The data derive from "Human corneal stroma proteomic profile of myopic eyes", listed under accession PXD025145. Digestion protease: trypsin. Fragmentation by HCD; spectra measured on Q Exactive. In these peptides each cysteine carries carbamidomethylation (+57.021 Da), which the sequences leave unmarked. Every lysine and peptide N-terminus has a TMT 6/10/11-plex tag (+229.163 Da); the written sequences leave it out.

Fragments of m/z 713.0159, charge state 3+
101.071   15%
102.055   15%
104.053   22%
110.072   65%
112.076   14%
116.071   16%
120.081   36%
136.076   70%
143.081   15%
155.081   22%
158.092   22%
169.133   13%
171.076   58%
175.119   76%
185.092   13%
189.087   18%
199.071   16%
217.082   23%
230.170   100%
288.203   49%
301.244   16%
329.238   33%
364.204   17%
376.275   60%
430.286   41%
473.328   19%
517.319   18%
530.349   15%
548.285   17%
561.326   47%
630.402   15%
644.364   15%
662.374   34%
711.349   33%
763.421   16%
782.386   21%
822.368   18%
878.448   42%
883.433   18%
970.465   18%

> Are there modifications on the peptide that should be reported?
Nope.

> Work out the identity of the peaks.
immonium E: 102.055
immonium M: 104.053
immonium Y: 136.076
y1-NH3: 158.092
internal TS-H2O: 171.076
y1: 175.119
internal TS: 189.087
internal TD-H2O: 199.071
internal TD: 217.082
intact tag: 230.170
y2: 288.203
a1: 301.244
b1: 329.238
b2: 430.286
y4: 548.285
b3: 561.326
b4-H2O: 644.364
b4: 662.374
y5: 711.349
b5: 763.421
y6: 782.386
b6: 878.448
y7: 883.433
y8: 970.465

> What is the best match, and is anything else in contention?
VTMTTDTSTSTAYMELR
P(correct): 0.99
Not ruled out: none found

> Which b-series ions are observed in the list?
b1, b2, b3, b4, b5 and b6.

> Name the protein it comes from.
Immunoglobulin heavy variable 1-18 (IGHV1-18, A0A0C4DH31), residues 87 to 103.

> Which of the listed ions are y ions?
y1, y2, y4, y5, y6, y7 and y8.